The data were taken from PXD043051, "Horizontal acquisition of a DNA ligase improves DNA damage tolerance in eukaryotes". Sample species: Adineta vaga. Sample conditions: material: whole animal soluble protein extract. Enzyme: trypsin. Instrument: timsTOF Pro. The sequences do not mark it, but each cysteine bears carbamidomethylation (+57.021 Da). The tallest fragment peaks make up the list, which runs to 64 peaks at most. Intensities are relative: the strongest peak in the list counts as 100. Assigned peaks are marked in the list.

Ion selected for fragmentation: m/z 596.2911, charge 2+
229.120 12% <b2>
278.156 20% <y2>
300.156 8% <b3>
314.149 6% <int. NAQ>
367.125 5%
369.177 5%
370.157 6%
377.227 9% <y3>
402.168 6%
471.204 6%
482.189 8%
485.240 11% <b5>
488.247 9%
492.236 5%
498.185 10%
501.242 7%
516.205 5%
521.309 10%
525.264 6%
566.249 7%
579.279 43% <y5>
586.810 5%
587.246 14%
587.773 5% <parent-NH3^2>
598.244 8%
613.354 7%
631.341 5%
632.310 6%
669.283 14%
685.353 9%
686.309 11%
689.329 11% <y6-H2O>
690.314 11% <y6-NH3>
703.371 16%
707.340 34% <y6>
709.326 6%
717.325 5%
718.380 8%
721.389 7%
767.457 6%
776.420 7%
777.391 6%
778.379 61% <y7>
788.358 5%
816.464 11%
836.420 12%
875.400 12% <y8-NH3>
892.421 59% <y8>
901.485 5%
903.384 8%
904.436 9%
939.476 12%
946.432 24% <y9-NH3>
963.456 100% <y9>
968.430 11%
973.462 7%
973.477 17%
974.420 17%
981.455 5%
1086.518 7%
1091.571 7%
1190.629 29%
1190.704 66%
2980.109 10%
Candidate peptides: {"DIANAQSDVMK": "99%"}
PTMs: none
Elemental formula: C48H82N14O19S
Precursor error: +6.3 ppm
Bonds covered: 7 of 10
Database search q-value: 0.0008
Neutral mass: 1190.568 Da